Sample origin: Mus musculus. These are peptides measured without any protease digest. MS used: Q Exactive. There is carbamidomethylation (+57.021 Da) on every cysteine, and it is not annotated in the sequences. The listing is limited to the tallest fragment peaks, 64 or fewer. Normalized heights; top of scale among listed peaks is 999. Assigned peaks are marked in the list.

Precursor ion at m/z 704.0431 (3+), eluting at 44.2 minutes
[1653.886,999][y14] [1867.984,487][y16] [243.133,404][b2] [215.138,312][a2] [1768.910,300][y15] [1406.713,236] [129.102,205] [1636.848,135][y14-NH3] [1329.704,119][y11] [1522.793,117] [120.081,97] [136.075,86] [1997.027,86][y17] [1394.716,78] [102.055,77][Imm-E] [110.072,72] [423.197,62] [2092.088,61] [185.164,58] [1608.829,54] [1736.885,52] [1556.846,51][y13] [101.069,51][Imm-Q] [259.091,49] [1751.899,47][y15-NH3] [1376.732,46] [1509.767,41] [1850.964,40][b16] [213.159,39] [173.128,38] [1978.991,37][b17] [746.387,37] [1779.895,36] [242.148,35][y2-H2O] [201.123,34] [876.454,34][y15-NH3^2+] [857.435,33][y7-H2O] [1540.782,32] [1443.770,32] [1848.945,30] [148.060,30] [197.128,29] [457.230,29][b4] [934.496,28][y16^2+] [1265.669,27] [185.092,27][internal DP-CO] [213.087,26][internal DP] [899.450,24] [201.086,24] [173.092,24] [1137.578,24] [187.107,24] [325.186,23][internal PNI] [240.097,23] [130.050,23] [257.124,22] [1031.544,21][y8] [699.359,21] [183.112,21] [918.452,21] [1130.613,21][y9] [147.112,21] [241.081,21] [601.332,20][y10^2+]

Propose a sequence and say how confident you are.
LEVDPNIQAVRTQEKEQI (99%)

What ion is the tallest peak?
m/z: 1653.886 | Ion: y14 | Description: the last 14 residues (PNIQAVRTQEKEQI), charge 1+